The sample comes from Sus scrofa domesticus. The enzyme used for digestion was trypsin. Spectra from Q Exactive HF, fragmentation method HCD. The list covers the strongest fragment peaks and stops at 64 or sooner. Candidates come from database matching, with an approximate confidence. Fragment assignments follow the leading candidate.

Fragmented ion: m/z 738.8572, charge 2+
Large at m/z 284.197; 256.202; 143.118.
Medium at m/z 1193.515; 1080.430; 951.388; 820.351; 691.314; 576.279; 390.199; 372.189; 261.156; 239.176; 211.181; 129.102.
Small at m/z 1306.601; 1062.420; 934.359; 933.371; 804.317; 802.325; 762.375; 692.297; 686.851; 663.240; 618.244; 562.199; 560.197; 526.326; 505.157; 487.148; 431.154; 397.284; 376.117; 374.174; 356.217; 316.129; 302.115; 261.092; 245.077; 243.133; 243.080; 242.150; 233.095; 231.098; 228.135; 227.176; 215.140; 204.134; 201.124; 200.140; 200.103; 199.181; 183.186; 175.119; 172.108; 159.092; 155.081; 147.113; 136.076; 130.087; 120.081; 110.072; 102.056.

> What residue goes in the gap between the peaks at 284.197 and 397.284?
The gap comes to 113.087. The residue that fits is leucine or isoleucine (L/I), residue mass 113.084.

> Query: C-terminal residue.
K (lysine).

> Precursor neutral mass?
Using (m/z − 1.00728) × 2, the mass is 1475.700 Da.

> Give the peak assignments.
y1 147.113, y2 204.134, y3 261.156, y4 390.199, y5 576.279, y7 820.351, y8 951.388, y9 1080.430, y10 1193.515, y11 1306.601, b2 284.197, b3 397.284, b4 526.326, y1-H2O 129.102, y1-NH3 130.087, y4-H2O 372.189, y8-H2O 933.371, y8-NH3 934.359, y9-H2O 1062.420, a1 143.118, a2 256.202, LI-CO internal 199.181, IE-CO internal 215.140, LI internal 227.176, EM-CO internal 233.095, EM-H2O internal 243.080, IE internal 243.133, ED internal 245.077, EM internal 261.092, DW internal 302.115, WE internal 316.129, LIE internal 356.217, IEM internal 374.174, MED internal 376.117, EDW internal 431.154, EMED internal 505.157, EDWE internal 560.197, MEDW internal 562.199, imm E 102.056, imm W 159.092

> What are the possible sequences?
#1 (+57.02)-LLIEMEDWEGGK (probable, 85%)
#2 another sequence or form (outside chance, 15%)